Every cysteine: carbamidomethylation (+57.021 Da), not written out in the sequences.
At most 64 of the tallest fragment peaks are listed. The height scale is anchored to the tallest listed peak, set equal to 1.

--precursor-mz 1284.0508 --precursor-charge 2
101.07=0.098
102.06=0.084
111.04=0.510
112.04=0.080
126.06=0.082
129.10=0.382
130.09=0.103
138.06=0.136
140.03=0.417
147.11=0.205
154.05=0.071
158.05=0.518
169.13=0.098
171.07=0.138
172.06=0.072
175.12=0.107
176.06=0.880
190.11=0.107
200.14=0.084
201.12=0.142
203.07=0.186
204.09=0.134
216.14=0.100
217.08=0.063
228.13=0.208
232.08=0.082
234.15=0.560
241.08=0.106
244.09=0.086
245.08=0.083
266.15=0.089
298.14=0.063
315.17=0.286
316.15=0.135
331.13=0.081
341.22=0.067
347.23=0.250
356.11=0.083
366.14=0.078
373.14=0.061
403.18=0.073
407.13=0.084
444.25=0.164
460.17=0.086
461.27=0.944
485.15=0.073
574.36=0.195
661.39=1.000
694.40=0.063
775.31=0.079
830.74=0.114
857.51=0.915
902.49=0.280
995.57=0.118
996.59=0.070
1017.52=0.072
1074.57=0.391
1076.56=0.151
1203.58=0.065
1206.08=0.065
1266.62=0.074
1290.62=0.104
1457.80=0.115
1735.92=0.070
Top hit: SDISDQEEDEESEGCPVSINLSK (very high)
Chemical formula: C102H163N27O48S | Calculated mass: 2566.0865 Da | Mass error: +0.2 ppm | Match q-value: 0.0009 | Taxon: Homo sapiens | Measured neutral mass: 2566.087 Da | Residues the ladder does not order: S1-D2, D5-E7, E8-E11, P16-V17
Assignments:
y1 147.11
y2 234.15
y3 347.23
y4 461.27
y5 574.36
y6 661.39
y8 857.51
y9 1017.52
y10 1074.57
y11 1203.58
y12 1290.62
b2 203.07
b3 316.15
b4 403.18
b7 775.31
y1-H2O 129.10
y1-NH3 130.09
y2-H2O 216.14
y4-NH3 444.25
b3-H2O 298.14
int(IN-CO) 200.14
int(IS) 201.12
int(ES) 217.08
int(IN) 228.13
int(DQ) 244.09
int(ED) 245.08
int(SIN) 315.17
int(SDQ) 331.13
int(INL) 341.22
int(DQE) 373.14
int(SDQE) 460.17
immonium Q 101.07
immonium E 102.06

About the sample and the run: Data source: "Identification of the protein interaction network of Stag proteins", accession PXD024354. Sample organism: Homo sapiens. Sample conditions: strain: HCT116 RAD21-mAID-mClover OsTIR1; material: chromatin-bound protein immunoprecipitate. The protease used was trypsin. Run on Q Exactive. These are deconvoluted peaks, so an ion of higher charge, the precursor included, can appear at its 1+ m/z.